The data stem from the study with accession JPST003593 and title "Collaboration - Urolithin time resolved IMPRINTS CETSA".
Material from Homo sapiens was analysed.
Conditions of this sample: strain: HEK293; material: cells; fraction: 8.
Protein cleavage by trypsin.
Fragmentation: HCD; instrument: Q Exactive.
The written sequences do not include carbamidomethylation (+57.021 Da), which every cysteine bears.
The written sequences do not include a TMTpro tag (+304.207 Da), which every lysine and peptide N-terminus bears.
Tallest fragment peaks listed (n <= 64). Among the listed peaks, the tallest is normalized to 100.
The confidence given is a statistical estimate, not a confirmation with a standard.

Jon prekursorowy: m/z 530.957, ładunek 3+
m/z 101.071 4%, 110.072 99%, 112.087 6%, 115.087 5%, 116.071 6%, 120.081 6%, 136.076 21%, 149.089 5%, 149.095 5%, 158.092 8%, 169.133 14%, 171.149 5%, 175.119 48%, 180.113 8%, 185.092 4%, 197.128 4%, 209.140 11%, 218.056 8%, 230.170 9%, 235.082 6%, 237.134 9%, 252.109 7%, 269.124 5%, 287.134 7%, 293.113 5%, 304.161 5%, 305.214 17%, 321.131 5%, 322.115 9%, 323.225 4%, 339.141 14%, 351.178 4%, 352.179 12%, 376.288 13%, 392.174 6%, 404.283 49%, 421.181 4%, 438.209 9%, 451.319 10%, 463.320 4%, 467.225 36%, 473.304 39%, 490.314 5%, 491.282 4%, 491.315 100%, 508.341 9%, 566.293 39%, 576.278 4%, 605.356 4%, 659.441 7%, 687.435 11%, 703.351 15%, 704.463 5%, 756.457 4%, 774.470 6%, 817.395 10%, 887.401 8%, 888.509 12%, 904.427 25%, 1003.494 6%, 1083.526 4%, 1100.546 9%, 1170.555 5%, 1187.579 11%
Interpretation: VSPVSNHVYER
Chance of being right: 99%
Elemental formula: C64[13C]7H112N18[15N]2O21
Calculated monoisotopic mass: 1589.8486 Da
Intensity explained: 84%
Bonds covered: 10 of 10
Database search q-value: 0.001
Protein match: Pre-mRNA-processing factor 19 (PRPF19, Q9UMS4)
Protein positions: 17-27
Observed mass: 1589.849 Da
Order not shown by the fragments: none
Fragment ions: imm. H = 110.072, imm. R-17 = 112.087, imm. Y = 136.076, y1-17 = 158.092, internal PV-28 = 169.133, y1 = 175.119, internal SP = 185.092, internal PV = 197.128, internal HV-28 = 209.140, internal HV = 237.134, internal NH = 252.109, y2-17 = 287.134, internal YE = 293.113, y2 = 304.161, intact tag = 305.214, internal SNH-18 = 321.131, internal SNH = 339.141, internal NHV = 351.178, y5(2+) = 352.179, a1 = 376.288, b1 = 404.283, internal VSNH = 438.209, a2 = 463.320, y3 = 467.225, b2-18 = 473.304, b2 = 491.315, y4 = 566.293, a4 = 659.441, b4 = 687.435, y5 = 703.351, b5-18 = 756.457, b5 = 774.470, y6 = 817.395, y7-17 = 887.401, b6 = 888.509, y7 = 904.427, y8 = 1003.494, y9-17 = 1083.526, y9 = 1100.546, y10-17 = 1170.555, y10 = 1187.579